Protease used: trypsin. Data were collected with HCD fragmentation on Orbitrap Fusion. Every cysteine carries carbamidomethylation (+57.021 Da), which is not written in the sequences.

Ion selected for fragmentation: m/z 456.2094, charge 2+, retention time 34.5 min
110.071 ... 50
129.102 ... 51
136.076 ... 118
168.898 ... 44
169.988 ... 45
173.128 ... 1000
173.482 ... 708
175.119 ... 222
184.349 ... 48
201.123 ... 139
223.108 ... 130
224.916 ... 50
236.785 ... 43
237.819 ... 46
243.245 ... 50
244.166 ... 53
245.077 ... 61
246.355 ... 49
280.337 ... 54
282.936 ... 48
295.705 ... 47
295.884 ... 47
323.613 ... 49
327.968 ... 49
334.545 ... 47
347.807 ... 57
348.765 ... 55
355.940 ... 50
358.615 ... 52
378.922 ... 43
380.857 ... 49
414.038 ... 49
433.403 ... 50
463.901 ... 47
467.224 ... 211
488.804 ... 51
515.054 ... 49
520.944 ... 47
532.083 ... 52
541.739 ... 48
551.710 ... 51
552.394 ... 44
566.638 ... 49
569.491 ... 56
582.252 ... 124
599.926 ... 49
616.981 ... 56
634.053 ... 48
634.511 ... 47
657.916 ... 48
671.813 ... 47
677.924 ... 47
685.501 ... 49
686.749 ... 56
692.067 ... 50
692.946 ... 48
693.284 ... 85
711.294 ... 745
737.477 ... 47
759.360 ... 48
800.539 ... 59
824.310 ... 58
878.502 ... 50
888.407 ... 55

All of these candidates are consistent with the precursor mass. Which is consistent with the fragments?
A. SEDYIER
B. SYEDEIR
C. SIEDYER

C = SIEDYER.

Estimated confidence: 90%
Ions assigned: 173.128 [a(2)], 711.294 [y(5)], 175.119 [y(1)], 467.224 [y(3)], 201.123 [b(2)], 582.252 [y(4)], 136.076 [imm. Y], 693.284 [y(5)-H2O], 245.077 [internal ED]